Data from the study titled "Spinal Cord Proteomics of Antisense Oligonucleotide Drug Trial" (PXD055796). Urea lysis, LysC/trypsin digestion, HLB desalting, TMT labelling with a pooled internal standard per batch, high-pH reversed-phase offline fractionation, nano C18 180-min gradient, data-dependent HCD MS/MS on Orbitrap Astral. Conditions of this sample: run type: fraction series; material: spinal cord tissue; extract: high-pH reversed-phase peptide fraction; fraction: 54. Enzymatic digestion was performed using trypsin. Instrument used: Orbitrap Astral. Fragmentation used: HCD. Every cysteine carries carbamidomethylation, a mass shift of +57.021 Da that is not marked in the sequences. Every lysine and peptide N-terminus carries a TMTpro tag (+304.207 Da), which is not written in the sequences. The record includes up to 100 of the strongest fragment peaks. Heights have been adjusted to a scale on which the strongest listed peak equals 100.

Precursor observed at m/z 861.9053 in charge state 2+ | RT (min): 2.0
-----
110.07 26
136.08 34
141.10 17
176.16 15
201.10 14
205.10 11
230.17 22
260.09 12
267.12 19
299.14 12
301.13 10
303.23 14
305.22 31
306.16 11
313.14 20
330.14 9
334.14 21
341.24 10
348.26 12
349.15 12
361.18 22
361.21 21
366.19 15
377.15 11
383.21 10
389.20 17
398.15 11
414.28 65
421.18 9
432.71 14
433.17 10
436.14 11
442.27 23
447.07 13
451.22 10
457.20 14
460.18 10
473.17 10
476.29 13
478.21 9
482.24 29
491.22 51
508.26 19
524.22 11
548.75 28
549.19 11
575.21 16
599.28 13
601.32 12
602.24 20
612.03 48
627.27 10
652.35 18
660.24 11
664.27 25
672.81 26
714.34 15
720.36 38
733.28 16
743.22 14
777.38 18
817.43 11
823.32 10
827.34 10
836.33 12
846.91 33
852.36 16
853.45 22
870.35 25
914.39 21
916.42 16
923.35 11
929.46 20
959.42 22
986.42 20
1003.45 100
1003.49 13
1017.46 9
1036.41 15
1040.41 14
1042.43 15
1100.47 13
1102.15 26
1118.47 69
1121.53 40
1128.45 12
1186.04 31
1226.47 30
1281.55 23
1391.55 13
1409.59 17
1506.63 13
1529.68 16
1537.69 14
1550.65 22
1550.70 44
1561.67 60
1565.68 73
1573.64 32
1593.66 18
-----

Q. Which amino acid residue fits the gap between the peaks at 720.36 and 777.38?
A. It works out to 57.02, which fits glycine (G) (residue mass 57.02).

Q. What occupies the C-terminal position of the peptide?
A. R, that is, arginine.

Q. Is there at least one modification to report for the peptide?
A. None.

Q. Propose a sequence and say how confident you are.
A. HYDGSYSTFGER
P(correct): 99%
Lower-ranked matches: n/a

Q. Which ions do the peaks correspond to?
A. imm(H) = 110.07 | imm(Y) = 136.08 | internal DGS = 260.09 | intact tag = 305.22 | internal FGE = 334.14 | y3 = 361.18 | a1 = 414.28 | b1 = 442.27 | y4-NH3 = 491.22 | y4 = 508.26 | b7-H2O++ = 548.75 | b8-H2O++ = 599.28 | b9-H2O++ = 672.81 | b3 = 720.36 | b4 = 777.38 | y9-NH3 = 986.42 | y9 = 1003.45 | y10-H2O = 1100.47 | y10 = 1118.47 | y11 = 1281.55

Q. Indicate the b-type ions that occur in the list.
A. b1, b3 and b4.

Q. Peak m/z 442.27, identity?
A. That peak, m/z 442.27, is b1: the first residue (H), charge 1+.

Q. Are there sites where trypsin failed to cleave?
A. The peptide contains none.